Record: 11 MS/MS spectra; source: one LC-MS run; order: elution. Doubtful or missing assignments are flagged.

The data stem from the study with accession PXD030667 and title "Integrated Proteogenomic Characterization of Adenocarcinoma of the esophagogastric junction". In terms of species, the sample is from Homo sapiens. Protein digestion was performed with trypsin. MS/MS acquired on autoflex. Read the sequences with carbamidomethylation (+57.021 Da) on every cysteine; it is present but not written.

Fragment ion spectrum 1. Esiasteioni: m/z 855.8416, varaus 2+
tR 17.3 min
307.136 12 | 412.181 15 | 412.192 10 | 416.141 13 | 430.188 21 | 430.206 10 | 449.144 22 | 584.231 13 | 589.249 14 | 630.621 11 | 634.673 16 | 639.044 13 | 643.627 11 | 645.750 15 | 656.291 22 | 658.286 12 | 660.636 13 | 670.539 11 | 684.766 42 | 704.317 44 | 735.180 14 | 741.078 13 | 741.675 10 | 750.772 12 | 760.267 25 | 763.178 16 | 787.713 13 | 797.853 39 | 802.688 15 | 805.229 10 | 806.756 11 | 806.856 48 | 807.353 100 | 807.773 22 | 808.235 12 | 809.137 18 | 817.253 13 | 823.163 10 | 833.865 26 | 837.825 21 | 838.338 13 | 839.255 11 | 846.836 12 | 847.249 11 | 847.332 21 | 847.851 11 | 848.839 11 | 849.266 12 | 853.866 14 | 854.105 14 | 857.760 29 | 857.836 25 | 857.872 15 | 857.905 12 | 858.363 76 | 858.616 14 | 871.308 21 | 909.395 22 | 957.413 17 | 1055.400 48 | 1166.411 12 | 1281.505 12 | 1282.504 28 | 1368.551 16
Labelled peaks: 704.317 y6; 871.308 y7; 1055.400 y9; 1281.505 y11; 1368.551 y12; 684.766 y12++; 430.188 b5; 656.291 b7; 589.249 y5-H2O; 957.413 y9-H3PO4; 412.181 b5-H2O; 909.395 b10-H3PO4; 806.856 prec-H3PO4++; 846.836 prec-H2O++; 847.332 prec-NH3++; 449.144 int(PSS(ph)P)
Shortlist:
#1 SPASSPEPSS(ph)PESESR	0.85
#2 SPASSPEPS(ph)SPESESR	0.05
Too few site-determining ions to place the modification firmly.
Monoisotopic mass: 1709.6782 Da
Mass error: -5.6 ppm
Bond coverage: 5 of 15
Protein: PH and SEC7 domain-containing protein 4 (PSD4, Q8NDX1)
Protein positions: 439-454

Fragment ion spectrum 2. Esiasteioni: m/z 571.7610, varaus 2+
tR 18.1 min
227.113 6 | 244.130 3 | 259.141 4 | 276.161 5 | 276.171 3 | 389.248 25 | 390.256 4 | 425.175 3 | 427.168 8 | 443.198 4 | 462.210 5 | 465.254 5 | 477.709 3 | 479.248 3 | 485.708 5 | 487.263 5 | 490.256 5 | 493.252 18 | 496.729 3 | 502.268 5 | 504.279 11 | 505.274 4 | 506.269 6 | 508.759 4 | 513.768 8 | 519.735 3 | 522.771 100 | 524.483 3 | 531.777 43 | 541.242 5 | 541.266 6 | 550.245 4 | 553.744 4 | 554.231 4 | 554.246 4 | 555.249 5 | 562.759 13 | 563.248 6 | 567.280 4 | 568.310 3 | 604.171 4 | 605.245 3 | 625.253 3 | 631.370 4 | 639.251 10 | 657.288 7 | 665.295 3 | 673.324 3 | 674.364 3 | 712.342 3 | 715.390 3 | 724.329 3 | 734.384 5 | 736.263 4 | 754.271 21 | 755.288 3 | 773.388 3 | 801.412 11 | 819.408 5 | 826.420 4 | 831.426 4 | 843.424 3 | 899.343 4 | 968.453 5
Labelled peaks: 276.171 y2; 389.248 y3; 504.279 y4; 639.251 b5; 754.271 b6; 259.141 y2-NH3; 244.130 y4-NH3++; 801.412 y7-H3PO4; 519.735 y8-NH3++; 227.113 b2-NH3; 541.266 b5-H3PO4; 736.263 b6-H2O; 425.175 b7-H2O++; 522.771 prec-H3PO4++; 562.759 prec-H2O++; 563.248 prec-NH3++
Shortlist:
#1 SRS(ph)EVDLTR	0.80
#2 S(ph)RSEVDLTR	0.15
Too few site-determining ions to place the modification firmly.
Protein: GMP reductase 2 (GMPR2, Q9P2T1)
Protein positions: 26-34

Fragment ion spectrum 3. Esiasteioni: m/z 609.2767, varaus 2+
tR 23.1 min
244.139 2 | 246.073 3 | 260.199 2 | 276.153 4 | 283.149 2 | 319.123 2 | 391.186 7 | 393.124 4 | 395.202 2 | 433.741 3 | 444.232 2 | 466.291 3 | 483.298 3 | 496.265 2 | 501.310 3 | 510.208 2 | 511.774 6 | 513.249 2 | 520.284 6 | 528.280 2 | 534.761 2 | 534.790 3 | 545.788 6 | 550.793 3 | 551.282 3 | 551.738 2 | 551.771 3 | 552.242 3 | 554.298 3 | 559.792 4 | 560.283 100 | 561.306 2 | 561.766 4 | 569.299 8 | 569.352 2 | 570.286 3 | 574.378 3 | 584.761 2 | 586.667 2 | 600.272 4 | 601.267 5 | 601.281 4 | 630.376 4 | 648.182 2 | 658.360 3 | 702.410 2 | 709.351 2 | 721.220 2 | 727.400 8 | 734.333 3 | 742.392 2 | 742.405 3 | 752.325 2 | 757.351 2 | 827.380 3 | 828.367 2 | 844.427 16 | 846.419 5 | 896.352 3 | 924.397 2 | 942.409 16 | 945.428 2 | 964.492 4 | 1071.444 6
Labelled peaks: 276.153 y2; 391.186 y3; 244.139 b2; 510.208 b4; 827.380 b7; 942.409 b8; 1071.444 b9; 393.124 b3-H2O; 658.360 b6-H3PO4; 844.427 b8-H3PO4; 924.397 b8-H2O; 560.283 prec-H3PO4++; 600.272 prec-H2O++
Shortlist:
#1 RSS(ph)VVFADEK	0.85
#2 RS(ph)SVVFADEK	0.15
Too few site-determining ions to place the modification firmly.
Monoisotopic mass: 1216.5489 Da
Mass error: -8.3 ppm
Bond coverage: 5 of 9
Protein: Dedicator of cytokinesis protein 2 (DOCK2, Q92608)
Protein positions: 1704-1713

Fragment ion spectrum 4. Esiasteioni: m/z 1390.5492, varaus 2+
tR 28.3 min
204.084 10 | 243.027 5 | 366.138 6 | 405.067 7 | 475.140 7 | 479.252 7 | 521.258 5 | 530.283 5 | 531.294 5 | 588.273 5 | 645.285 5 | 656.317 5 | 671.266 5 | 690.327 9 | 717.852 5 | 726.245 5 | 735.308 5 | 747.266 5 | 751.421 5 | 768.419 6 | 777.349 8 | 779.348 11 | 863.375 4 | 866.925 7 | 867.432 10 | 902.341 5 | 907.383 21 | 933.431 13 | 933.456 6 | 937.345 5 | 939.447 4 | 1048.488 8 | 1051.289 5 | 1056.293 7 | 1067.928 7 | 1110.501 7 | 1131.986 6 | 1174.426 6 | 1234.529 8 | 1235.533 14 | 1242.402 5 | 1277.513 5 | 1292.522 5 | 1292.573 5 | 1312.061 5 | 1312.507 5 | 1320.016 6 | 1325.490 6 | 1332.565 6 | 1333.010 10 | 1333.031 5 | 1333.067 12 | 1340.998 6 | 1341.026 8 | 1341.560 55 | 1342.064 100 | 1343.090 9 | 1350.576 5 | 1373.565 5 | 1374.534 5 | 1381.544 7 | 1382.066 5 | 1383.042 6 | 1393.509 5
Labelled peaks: 521.258 y4; 907.383 y8; 530.283 b5; 690.327 b6; 777.349 b7; 933.456 b9; 1234.529 b12; 937.345 b17++; 1174.426 y21-NH3++; 1277.513 y24-H3PO4++; 1341.560 prec-H3PO4++; 1381.544 prec-H2O++; 1382.066 prec-NH3++; 1342.064 prec-H3PO4++ iso1
Shortlist:
#1 KLSSNCSGVEGDVT(ph)DEDEGAEMSQR	0.90
Monoisotopic mass: 2779.0950 Da
Mass error: -4.0 ppm
Bond coverage: 7 of 24
Protein: Inactive phospholipase C-like protein 2 (PLCL2, Q9UPR0)
Protein positions: 571-595

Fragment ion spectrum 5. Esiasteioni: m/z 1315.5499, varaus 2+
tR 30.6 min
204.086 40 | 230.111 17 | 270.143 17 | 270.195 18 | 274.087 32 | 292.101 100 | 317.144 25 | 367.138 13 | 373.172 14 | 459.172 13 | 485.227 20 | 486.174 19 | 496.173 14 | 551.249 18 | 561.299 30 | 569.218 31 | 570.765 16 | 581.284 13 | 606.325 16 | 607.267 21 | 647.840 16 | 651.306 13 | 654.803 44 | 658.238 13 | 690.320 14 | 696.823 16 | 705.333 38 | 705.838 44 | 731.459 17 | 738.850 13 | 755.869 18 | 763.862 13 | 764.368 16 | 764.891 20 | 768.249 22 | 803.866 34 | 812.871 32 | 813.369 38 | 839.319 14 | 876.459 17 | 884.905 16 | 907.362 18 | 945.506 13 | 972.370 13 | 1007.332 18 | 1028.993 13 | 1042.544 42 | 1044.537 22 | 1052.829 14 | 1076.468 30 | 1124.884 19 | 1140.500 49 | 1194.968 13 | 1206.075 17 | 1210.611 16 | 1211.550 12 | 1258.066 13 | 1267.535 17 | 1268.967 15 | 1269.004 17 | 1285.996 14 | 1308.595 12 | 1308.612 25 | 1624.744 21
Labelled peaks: 690.320 y15++; 738.850 y16++; 768.249 b7
Shortlist:
#1 S(ph)PSEESAPTTSPESVSGSVPSSGSSGR	0.60
#2 AGPACS(ph)SREACSSPRAGWNPAGFR via the M+1 peak	0.15
#3 something else	0.25
More than one peptide fits the precursor and some of the fragments.

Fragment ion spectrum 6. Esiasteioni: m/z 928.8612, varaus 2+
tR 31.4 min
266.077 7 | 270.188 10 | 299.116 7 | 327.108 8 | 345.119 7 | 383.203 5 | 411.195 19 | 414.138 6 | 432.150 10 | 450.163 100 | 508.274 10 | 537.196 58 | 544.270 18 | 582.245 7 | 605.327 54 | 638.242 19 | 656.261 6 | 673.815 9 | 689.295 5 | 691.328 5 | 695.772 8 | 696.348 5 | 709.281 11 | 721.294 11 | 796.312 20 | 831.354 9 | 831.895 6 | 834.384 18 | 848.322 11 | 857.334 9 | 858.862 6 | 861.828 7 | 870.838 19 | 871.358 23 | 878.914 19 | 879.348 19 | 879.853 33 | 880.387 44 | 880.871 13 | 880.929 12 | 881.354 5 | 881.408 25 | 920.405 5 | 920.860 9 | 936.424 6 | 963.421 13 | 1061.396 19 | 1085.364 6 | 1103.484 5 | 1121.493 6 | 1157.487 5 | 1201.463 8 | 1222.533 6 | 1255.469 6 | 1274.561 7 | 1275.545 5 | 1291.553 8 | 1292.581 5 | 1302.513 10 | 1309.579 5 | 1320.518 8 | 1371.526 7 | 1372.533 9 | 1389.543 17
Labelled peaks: 266.077 y2; 450.163 y4; 537.196 y5; 638.242 y6; 709.281 y7; 796.312 y8; 270.188 b2; 1061.396 b8; 1320.518 b11; 432.150 y4-H2O; 721.294 b6-H3PO4; 834.384 b7-H3PO4; 963.421 b8-H3PO4; 1121.493 b10-H3PO4; 1201.463 b10-H2O; 1222.533 b11-H3PO4; 1302.513 b11-H2O; 1309.579 b12-H3PO4; 1389.543 b12-H2O; 695.772 b12-NH3++; 327.108 int(PSC-H2O); 345.119 int(PSC)
Shortlist:
#1 RLSQS(ph)S(ph)LESATSPSCS	0.40
#2 RLS(ph)QSS(ph)LESATSPSCS	0.35
#3 RLS(ph)QS(ph)SLESATSPSCS	0.25
Too few site-determining ions to place the modification firmly.
Protein: Regulating synaptic membrane exocytosis protein 3 (RIMS3, Q9UJD0)
Protein positions: 293-308

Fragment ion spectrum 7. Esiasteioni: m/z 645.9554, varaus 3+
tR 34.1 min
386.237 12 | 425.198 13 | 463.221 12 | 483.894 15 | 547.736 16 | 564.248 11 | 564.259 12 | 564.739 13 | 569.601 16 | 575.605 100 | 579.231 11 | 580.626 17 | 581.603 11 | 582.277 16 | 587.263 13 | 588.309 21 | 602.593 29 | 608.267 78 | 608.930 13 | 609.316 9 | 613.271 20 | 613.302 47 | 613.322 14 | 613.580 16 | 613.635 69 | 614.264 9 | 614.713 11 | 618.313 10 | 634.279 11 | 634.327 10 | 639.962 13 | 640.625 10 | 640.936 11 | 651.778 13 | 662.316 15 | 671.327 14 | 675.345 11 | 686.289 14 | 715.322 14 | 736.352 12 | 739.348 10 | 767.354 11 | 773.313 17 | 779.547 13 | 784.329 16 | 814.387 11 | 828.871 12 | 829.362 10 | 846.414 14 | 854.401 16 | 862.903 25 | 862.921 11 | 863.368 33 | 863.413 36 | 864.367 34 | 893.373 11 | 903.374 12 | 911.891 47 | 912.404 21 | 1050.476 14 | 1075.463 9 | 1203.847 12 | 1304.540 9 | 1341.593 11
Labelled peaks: 686.289 y5; 773.313 y6; 651.778 y10++; 784.329 y12++; 863.368 y14++; 911.891 y15++; 608.267 y15+++; 634.327 b6; 863.413 b8; 582.277 b10++; 588.309 y5-H3PO4; 675.345 y6-H3PO4; 671.327 y11-H3PO4++; 814.387 y14-H3PO4++; 862.903 y15-H3PO4++; 903.374 y15-NH3++; 846.414 b8-NH3; 613.302 prec-H3PO4+++; 639.962 prec-H2O+++; 613.635 prec-H3PO4+++ iso1
Shortlist:
#1 IPASQHTQNWSATWT(ph)K	0.40
#2 IPASQHTQNWSAT(ph)WTK	0.40
#3 IPASQHTQNWS(ph)ATWTK	0.10
Too few site-determining ions to place the modification firmly.
Protein: Vinexin (SORBS3, O60504)
Protein positions: 94-109

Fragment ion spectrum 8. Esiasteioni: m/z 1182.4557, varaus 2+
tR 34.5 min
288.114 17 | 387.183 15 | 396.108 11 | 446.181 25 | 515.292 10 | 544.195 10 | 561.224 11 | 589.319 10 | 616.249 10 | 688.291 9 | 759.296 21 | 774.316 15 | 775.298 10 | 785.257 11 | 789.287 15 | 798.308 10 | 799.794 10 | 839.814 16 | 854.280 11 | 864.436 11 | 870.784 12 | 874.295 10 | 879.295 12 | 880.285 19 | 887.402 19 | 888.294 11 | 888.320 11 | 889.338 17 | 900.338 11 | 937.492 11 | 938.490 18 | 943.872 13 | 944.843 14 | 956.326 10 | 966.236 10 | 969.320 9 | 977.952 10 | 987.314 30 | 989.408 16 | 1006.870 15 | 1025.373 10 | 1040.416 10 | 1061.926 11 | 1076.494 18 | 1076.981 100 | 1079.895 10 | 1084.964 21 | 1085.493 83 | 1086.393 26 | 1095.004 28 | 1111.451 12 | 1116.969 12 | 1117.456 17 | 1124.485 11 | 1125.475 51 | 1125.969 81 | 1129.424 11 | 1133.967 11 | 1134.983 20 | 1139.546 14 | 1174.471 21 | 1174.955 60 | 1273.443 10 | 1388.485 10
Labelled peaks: 589.319 y6; 446.181 b3; 785.257 b6; 987.314 b8; 1086.393 b9; 888.294 b15++; 944.843 b16++; 616.249 b5-H3PO4; 774.316 b7-H3PO4; 854.280 b7-H2O; 889.338 b8-H3PO4; 969.320 b8-H2O; 1174.471 b11-H3PO4; 759.296 b14-H3PO4++; 879.295 b15-H2O++; 1079.895 b19-NH3++; 1129.424 b20-NH3++; 387.183 int(GTEV)
Shortlist:
#1 ECRTS(ph)ASDVDADNNCLGTEVA	0.60
#2 ECRT(ph)SASDVDADNNCLGTEVA	0.35
Too few site-determining ions to place the modification firmly.
Protein: Semaphorin-4A (SEMA4A, Q9H3S1)
Protein positions: 741-761

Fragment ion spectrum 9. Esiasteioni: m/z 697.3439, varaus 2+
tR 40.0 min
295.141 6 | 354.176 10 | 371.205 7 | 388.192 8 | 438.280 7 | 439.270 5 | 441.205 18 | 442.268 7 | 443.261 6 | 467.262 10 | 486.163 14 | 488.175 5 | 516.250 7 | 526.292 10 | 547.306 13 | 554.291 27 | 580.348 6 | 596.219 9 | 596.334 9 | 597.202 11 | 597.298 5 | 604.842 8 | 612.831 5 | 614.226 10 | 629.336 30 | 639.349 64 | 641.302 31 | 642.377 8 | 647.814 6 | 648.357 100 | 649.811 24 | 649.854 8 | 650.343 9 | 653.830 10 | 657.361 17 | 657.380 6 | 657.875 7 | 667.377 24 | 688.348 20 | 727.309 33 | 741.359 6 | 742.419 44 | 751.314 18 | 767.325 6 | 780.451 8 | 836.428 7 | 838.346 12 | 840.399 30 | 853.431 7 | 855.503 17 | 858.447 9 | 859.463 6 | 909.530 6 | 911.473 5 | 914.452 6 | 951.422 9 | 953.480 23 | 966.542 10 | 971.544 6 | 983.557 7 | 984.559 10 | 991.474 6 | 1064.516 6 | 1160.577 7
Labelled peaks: 486.163 y4; 614.226 y5; 727.309 y6; 840.399 y7; 953.480 y8; 653.830 y11++; 441.205 b4; 554.291 b5; 667.377 b6; 780.451 b7; 388.192 y4-H3PO4; 516.250 y5-H3PO4; 596.219 y5-H2O; 597.202 y5-NH3; 629.336 y6-H3PO4; 742.419 y7-H3PO4; 855.503 y8-H3PO4; 983.557 y9-H3PO4; 1064.516 y9-NH3; 604.842 y11-H3PO4++; 295.141 b3-H2O; 650.343 b6-NH3; 526.292 a5; 648.357 prec-H3PO4++; 688.348 prec-H2O++; 354.176 int(PQQ); 467.262 int(PQQL)
Shortlist:
#1 SPQQLLLQGSS(ph)R	0.60
#2 SPQQLLLQGS(ph)SR	0.35
Too few site-determining ions to place the modification firmly.
Protein: Protein unc-13 homolog B (UNC13B, O14795)
Protein positions: 222-233

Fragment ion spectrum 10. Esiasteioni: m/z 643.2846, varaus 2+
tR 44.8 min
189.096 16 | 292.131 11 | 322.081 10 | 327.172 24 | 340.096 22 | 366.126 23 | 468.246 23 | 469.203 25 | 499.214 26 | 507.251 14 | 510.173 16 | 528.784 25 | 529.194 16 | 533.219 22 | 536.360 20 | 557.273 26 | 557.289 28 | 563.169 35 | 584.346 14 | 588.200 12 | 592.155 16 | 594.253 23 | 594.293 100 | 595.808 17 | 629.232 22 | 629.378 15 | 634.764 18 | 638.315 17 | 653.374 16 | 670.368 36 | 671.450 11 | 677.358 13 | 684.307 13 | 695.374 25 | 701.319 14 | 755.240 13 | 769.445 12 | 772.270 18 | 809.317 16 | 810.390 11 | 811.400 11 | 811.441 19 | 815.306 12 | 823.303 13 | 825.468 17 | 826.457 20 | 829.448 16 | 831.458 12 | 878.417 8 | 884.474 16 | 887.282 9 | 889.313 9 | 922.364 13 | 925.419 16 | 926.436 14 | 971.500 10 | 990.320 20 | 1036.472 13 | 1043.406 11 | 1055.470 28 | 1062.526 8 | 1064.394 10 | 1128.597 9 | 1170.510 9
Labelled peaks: 557.289 y5; 670.368 y6; 769.445 y7; 884.474 y8; 971.500 y9; 594.293 prec-H3PO4++; 634.764 prec-NH3++
Shortlist:
#1 S(ph)FSDVLPESPK	0.99
Monoisotopic mass: 1284.5639 Da
Mass error: -7.2 ppm
Bond coverage: 5 of 10
Protein: GTPase-activating Rap/Ran-GAP domain-like protein 3 (GARNL3, Q5VVW2)
Protein positions: 424-434

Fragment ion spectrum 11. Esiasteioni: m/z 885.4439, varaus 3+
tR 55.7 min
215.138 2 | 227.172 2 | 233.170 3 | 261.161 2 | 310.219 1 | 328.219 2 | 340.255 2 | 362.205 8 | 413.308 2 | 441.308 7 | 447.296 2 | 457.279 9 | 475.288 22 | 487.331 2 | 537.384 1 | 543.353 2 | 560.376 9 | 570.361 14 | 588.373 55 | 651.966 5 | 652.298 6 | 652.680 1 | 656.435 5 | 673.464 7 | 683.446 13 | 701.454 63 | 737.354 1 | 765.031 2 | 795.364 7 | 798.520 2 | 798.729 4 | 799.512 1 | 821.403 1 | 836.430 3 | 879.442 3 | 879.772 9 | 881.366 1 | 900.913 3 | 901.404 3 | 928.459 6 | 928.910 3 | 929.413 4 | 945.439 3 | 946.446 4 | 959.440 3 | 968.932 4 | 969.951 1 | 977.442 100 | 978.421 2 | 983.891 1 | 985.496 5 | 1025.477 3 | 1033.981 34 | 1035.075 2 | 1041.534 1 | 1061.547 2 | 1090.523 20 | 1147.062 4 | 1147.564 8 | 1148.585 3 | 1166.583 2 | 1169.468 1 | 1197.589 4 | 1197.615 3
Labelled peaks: 795.364 y7; 928.910 y18++; 977.442 y19++; 1033.981 y20++; 1090.523 y21++; 1147.062 y22++; 1197.589 y23++; 798.729 y23+++; 261.161 b2; 362.205 b3; 475.288 b4; 588.373 b5; 701.454 b6; 928.459 y19-H3PO4++; 945.439 y19-CH4SO++; 968.932 y19-NH3++; 1025.477 y20-NH3++; 1041.534 y21-H3PO4++; 1148.585 y23-H3PO4++; 457.279 b4-H2O; 570.361 b5-H2O; 683.446 b6-H2O; 447.296 a4; 560.376 a5; 673.464 a6; 879.442 prec-H2O+++; 879.772 prec-NH3+++; 215.138 int(IT); 227.172 int(LL); 328.219 int(ITL); 340.255 int(LLL); 929.413 y18++ iso1; 1147.564 y22++ iso1
Shortlist:
#1 FITLLLPGGAQTAVRPGS(ph)PSTSTM(ox)R	0.85
#2 something else	0.15
Monoisotopic mass: 2653.3299 Da
Mass error: -7.5 ppm
Bond coverage: 7 of 24
Protein: Transformation/transcription domain-associated protein (TRRAP, Q9Y4A5)
Protein positions: 1611-1635